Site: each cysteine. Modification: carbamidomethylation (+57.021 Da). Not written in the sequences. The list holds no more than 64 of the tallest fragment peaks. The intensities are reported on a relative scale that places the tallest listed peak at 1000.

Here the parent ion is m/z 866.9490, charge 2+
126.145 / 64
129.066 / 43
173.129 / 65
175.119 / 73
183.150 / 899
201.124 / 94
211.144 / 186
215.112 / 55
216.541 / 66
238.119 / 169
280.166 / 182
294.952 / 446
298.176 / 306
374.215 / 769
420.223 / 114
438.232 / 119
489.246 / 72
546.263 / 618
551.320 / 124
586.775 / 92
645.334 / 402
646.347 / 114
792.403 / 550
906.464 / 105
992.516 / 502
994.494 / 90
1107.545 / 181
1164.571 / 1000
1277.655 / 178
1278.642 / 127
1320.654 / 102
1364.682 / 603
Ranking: {"GTPISIGDSIFVGDAAGR": 0.99}
PTMs: none; Precursor mass error: +2.5 ppm; Bond coverage: 11 of 17; Observed mass: 1731.883 Da; Stretches of unproven order: G1-I4, S9-I10, A15-G17
Labelled peaks:
1164.571 → y(12)
183.150 → PI-CO internal
374.215 → y(4)
546.263 → y(6)
1364.682 → y(14)
792.403 → y(8)
992.516 → y(10)
645.334 → y(7)
298.176 → PIS internal
211.144 → PI internal
280.166 → PIS-H2O internal
1107.545 → y(11)
1277.655 → y(13)
238.119 → b(3)-H2O
551.320 → b(6)-H2O
438.232 → b(5)-H2O
201.124 → IS internal
175.119 → y(1)
489.246 → y(5)
173.129 → IS-CO internal
215.112 → y(2)-NH3
129.066 → AG internal

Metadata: Source organism: Homo sapiens. Dissociation method: HCD.